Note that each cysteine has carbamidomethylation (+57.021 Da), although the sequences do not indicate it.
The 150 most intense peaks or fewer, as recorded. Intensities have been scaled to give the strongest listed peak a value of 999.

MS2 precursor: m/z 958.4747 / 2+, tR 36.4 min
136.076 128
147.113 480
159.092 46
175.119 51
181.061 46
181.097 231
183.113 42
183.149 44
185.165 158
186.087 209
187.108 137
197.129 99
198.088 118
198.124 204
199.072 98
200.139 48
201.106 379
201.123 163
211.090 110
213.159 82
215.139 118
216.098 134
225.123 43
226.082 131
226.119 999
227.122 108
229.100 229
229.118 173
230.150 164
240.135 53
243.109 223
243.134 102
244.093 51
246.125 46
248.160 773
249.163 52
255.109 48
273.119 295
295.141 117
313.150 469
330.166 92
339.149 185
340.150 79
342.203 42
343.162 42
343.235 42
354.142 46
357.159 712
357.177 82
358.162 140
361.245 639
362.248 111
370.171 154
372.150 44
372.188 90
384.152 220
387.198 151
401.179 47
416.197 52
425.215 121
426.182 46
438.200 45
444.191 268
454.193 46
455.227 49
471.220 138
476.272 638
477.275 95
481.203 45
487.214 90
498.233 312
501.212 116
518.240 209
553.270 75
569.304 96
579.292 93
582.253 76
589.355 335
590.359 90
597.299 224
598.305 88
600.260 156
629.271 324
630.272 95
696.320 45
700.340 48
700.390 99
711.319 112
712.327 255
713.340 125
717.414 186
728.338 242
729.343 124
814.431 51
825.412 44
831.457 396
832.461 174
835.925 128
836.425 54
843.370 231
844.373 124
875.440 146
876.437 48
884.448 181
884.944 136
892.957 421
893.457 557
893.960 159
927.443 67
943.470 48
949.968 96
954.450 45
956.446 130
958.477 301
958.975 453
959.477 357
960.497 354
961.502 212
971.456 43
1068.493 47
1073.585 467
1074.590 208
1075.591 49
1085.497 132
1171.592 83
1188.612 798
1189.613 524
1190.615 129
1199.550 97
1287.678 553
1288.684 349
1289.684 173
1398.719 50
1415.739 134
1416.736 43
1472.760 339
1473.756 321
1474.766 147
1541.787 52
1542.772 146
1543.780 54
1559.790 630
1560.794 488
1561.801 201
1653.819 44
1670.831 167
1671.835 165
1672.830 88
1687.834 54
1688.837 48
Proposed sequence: MPQSGQVDLENQLDLTK
P(correct): 99%
Other possibilities: n/a
Molecular formula: C80H134N22O30S; Error: -0.4 ppm; Explained intensity: 85%; Bonds covered: 16 of 16; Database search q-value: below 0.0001; Protein match: Carbonic anhydrase (cah, B6EIU7); Protein positions: 155-171; Measured neutral mass: 1914.935 Da
Assigned peaks: 147.113 -> y1, 248.160 -> y2, 361.245 -> y3, 476.272 -> y4, 589.355 -> y5, 717.414 -> y6, 831.457 -> y7, 960.497 -> y8, 1073.585 -> y9, 1188.612 -> y10, 1287.678 -> y11, 1415.739 -> y12, 1472.760 -> y13, 1559.790 -> y14, 892.957 -> y16^2, 229.100 -> b2, 357.159 -> b3, 444.191 -> b4, 501.212 -> b5, 629.271 -> b6, 728.338 -> b7, 843.370 -> b8, 956.446 -> b9, 1085.497 -> b10, 230.150 -> y2-18, 343.235 -> y3-18, 700.390 -> y6-17, 814.431 -> y7-17, 943.470 -> y8-17, 1171.592 -> y10-17, 1398.719 -> y12-17, 1541.787 -> y14-18, 1542.772 -> y14-17, 1670.831 -> y15-17, 884.448 -> y16-17^2, 211.090 -> b2-18, 339.149 -> b3-18, 426.182 -> b4-18, 711.319 -> b7-17, 201.106 -> a2, 416.197 -> a4, 700.340 -> a7, 949.968 -> parent-17^2, 958.477 -> parent^2, 186.087 -> int. GQ, 197.129 -> int. LT-18, 198.088 -> int. QS-18, 198.124 -> int. PQ-28, 201.123 -> int. DL-28, 215.139 -> int. LT, 216.098 -> int. QS, 225.123 -> int. LE-18, 226.082 -> int. EN-18, 226.119 -> int. PQ, 229.118 -> int. DL, 243.109 -> int. NQ, 243.134 -> int. LE, 244.093 -> int. EN, 255.109 -> int. QSG-18, 273.119 -> int. QSG, 295.141 -> int. PQS-18, 313.150 -> int. PQS, 330.166 -> int. DLT, 340.150 -> int. DLE-18, 342.203 -> int. LDL, 343.162 -> int. QVD, 354.142 -> int. ENQ-18, 357.177 -> int. LEN, 358.162 -> int. DLE, 370.171 -> int. PQSG, 372.150 -> int. ENQ, 372.188 -> int. SGQV, 401.179 -> int. QSGQ, 471.220 -> int. NQLD, 498.233 -> int. PQSGQ, 597.299 -> int. PQSGQV, 227.122 -> int. PQ M+1, 249.163 -> y2 M+1, 362.248 -> y3 M+1, 477.275 -> y4 M+1, 590.359 -> y5 M+1, 598.305 -> int. PQSGQV M+1, 630.272 -> b6 M+1, 729.343 -> b7 M+1, 832.461 -> y7 M+1, 844.373 -> b8 M+1, 884.944 -> y16-17^2 M+1, 893.457 -> y16^2 M+1, 893.960 -> y16^2 M+2, 958.975 -> parent^2 M+1, 959.477 -> parent^2 M+2, 961.502 -> y8 M+1, 1074.590 -> y9 M+1, 1075.591 -> y9 M+2, 1189.613 -> y10 M+1, 1190.615 -> y10 M+2, 1288.684 -> y11 M+1, 1289.684 -> y11 M+2, 1416.736 -> y12 M+1, 1473.756 -> y13 M+1, 1474.766 -> y13 M+2, 1543.780 -> y14-17 M+1, 1560.794 -> y14 M+1, 1561.801 -> y14 M+2, 1671.835 -> y15-17 M+1, 1672.830 -> y15-17 M+2

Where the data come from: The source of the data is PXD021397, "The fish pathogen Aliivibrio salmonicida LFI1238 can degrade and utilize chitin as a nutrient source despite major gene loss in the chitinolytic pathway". Organism of origin: Aliivibrio salmonicida LFI1238. The proteins had been digested by trypsin. Instrument used: Q Exactive. Fragmentation used: HCD.